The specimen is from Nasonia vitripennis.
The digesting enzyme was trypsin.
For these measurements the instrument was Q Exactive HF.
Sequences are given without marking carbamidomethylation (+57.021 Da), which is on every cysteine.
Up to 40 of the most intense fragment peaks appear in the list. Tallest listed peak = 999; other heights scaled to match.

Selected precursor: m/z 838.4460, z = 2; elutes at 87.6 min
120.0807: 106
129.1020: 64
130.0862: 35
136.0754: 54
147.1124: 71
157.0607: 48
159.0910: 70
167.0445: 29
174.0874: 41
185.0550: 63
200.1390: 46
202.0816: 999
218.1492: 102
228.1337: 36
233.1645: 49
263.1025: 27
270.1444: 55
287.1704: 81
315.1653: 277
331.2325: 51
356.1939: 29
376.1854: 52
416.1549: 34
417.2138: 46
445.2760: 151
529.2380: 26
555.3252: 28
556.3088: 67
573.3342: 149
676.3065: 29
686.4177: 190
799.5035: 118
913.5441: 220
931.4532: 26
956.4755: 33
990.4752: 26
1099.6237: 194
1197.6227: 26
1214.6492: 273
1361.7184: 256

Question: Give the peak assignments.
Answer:
y1	147.1124
y2	218.1492
y3	331.2325
y4	445.2760
y5	573.3342
y6	686.4177
y7	799.5035
y8	913.5441
y9	1099.6237
y10	1214.6492
y11	1361.7184
b2	202.0816
b3	315.1653
y1-H2O	129.1020
y1-NH3	130.0862
y2-H2O	200.1390
y5-NH3	556.3088
y10-NH3	1197.6227
b2-NH3	185.0550
a2	174.0874
a3	287.1704
int NI	228.1337
int FD	263.1025
int LQN	356.1939
int IFD	376.1854
int DWN	416.1549
int DWNL	529.2380
imm F	120.0807
imm W	159.0910

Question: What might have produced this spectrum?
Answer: SNIFDWNLLQNLAK - confident

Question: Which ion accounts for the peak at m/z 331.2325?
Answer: Assignment for m/z 331.2325: y3, i.e. the last 3 residues (LAK), charge 1+.

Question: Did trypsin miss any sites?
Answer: No missed cleavages.

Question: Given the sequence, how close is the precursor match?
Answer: Error +2.7 ppm vs. calculated m/z 838.4438.